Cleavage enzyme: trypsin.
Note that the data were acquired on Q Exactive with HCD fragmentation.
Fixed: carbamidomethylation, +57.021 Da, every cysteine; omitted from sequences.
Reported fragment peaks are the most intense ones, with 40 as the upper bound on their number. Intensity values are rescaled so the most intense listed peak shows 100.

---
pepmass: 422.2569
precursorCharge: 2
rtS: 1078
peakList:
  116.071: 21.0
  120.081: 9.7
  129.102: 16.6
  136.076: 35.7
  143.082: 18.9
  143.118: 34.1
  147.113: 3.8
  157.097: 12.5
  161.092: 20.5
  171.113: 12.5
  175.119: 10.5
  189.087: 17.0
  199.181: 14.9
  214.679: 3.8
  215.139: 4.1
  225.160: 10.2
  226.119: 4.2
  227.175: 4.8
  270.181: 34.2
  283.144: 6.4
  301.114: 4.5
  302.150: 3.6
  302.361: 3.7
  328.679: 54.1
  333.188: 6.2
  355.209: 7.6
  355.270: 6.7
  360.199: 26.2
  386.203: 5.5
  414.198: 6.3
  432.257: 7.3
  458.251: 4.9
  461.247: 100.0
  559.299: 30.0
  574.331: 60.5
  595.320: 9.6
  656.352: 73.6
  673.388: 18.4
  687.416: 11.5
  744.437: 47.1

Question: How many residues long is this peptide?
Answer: Length: 9 residues.

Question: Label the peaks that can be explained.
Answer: a2 = 129.102, int(GL-CO) = 143.118, b2 = 157.097, int(GL) = 171.113, y1 = 175.119, int(LI-CO) = 199.181, int(IT) = 215.139, int(LI) = 227.175, b3 = 270.181, y4 = 360.199, y5 = 461.247, y6 = 574.331, y7 = 687.416, y8 = 744.437

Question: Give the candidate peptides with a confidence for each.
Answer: VGLITGGAR
Confidence: confident, 99%
Runners-up: none

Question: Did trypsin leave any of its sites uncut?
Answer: No site was missed.

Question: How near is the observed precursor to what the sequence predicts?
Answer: Expected m/z 422.2560; deviation +2.2 ppm.